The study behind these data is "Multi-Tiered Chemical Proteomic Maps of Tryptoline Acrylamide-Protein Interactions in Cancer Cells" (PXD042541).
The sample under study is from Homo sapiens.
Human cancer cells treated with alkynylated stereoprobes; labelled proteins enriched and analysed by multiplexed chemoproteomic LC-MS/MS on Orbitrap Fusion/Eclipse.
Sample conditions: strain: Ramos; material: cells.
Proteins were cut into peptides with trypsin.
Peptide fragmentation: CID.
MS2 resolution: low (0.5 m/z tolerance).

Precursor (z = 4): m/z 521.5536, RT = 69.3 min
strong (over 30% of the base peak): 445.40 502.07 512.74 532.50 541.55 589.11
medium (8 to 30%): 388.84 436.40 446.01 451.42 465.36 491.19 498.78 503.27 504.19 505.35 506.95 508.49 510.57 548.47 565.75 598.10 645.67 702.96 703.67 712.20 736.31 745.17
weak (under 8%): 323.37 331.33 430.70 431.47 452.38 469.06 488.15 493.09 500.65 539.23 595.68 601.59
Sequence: DK[+304.2071]LDILGAAETGSGK[+304.2071] (confidence 99%)
Mods: a TMTpro tag on K2 and a TMTpro tag on K15 | Precursor error: +1.7 ppm | Explained intensity: 51% | Backbone bonds with an ion: 10 of 14 | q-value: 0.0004 | From protein: ATP-dependent RNA helicase DDX24 (DDX24, Q9GZR7) | Position in protein: 229-243
Fragment matches: 451.42 is y1, 508.49 is y2, 512.74 is y8++, 541.55 is y9++, 598.10 is y10++, 712.20 is y12++, 548.47 is b2, 331.33 is b3++, 388.84 is b4++, 445.40 is b5++, 502.07 is b6++, 601.59 is b9++, 745.17 is b12++, 452.38 is y1 isotope